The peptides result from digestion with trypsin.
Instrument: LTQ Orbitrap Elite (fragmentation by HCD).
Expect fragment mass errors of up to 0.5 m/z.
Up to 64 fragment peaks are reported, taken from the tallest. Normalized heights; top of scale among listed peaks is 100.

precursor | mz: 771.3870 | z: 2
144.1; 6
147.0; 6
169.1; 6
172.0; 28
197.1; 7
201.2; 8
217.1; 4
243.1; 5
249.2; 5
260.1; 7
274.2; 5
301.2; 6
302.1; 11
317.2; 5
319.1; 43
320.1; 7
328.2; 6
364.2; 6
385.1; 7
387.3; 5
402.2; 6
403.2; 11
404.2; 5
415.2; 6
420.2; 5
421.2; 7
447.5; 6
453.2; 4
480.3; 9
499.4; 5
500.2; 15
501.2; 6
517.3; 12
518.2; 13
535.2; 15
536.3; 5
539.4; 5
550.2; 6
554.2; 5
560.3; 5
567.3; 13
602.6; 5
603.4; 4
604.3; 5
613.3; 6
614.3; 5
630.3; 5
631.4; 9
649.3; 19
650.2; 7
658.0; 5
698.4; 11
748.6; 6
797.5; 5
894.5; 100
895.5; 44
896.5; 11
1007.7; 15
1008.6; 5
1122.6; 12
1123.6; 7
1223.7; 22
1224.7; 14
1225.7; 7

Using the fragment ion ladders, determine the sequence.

Charge 2+ and m/z 771.3870 put the neutral mass of the precursor at 1540.759 Da.

The y series goes from the C-terminus, and its starting value is water plus a proton (19.018):
y1 147.0: +128.0 = K/Q
y3 317.2: +170.2 = a gap (could be A + V, or G + L/I, in either order)
y4 480.3: +163.1 = Y
y5 567.3: +87.0 = S
y6 698.4: +131.1 = M
y7 797.5: +99.1 = V
y8 894.5: +97.0 = P
y9 1007.7: +113.2 = L/I
y10 1122.6: +114.9 = D
y11 1223.7: +101.1 = T
Gap from the last y ion to MH+: 318.1 = residues left unassigned

b-ion series, N-terminus onward, starting at 1.007 (a proton):
b2 172.0: +171.0 = a gap (could be G + N, in either order)
b3 319.1: +147.1 = F
b4 420.2: +101.1 = T
b5 535.2: +115.0 = D

Sequence with mass gaps: [171.0]FTDLPVMSY[170.2](K/Q). L stands for leucine or isoleucine, which have the same mass.

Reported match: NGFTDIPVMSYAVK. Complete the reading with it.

Gap 171.0 -> NG (171.064)
Gap 170.2 -> AV (170.106)
Peptide mass: 1540.760 Da (calculated).

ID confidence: 99%
Annotation: 144.1: a2, 147.0: y1, 172.0: b2, 301.2: b3-H2O, 302.1: b3-NH3, 317.2: y3, 319.1: b3, 402.2: b4-H2O, 403.2: b4-NH3, 420.2: b4, 480.3: y4, 517.3: b5-H2O, 518.2: b5-NH3, 535.2: b5, 536.3: b5 13C, 550.2: y5-NH3, 567.3: y5, 630.3: b6-H2O, 631.4: b6-NH3, 698.4: y6, 797.5: y7, 894.5: y8, 895.5: y8 13C, 1007.7: y9, 1008.6: y9 13C, 1122.6: y10, 1123.6: y10 13C, 1223.7: y11, 1224.7: y11 13C